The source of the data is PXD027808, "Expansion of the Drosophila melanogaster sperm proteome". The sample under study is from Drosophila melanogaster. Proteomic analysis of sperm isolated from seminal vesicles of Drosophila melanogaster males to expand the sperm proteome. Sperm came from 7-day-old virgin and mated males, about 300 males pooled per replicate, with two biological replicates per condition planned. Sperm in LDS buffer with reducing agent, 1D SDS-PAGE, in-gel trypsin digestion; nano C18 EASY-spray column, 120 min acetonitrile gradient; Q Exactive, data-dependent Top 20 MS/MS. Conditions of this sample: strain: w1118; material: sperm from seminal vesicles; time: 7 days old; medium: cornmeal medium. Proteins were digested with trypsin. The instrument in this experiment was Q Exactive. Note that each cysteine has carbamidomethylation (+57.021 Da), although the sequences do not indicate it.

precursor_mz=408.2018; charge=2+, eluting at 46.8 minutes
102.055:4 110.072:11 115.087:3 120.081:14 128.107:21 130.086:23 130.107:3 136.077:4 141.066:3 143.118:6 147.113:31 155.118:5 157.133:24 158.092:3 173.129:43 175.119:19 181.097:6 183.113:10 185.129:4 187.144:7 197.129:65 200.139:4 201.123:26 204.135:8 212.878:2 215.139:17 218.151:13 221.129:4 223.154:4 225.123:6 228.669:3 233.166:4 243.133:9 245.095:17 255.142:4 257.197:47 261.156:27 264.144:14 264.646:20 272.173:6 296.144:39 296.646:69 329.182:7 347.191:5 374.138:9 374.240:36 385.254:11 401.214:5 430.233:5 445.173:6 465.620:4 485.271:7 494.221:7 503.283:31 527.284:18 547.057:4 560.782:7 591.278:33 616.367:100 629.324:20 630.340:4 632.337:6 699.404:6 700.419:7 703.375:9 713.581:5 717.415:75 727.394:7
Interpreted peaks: [(102.055, "Imm-E"), (130.086, "y1-NH3"), (147.113, "y1"), (197.129, "a2"), (200.139, "y2-H2O"), (201.123, "y2-NH3"), (218.151, "y2"), (225.123, "b2"), (264.144, "y5-CH4SO²⁺"), (296.144, "y5²⁺"), (329.182, "y3-H2O"), (347.191, "y3"), (374.138, "int(PM[Oxidation]E)"), (430.233, "y4-CH4SO"), (445.173, "int(PM[Oxidation]EA)"), (494.221, "y4"), (527.284, "y5-CH4SO"), (591.278, "y5")]
Candidates, best first: {"[Gln->pyro-Glu]-QLPM[Oxidation]EAK": "secure"}
Mods: cyclisation to pyroglutamate on the N-terminus and oxidation on M4 | Chemical formula: C35H58N8O12S | Calculated monoisotopic mass: 814.3895 Da | Explained intensity: 29% | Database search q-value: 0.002 | Species: Drosophila melanogaster
Probable co-eluting peptide: VTLELGGK [z=2] - y2 204.135, y3 261.156, y4 374.240, y5 503.283, y6 616.367, y7 717.415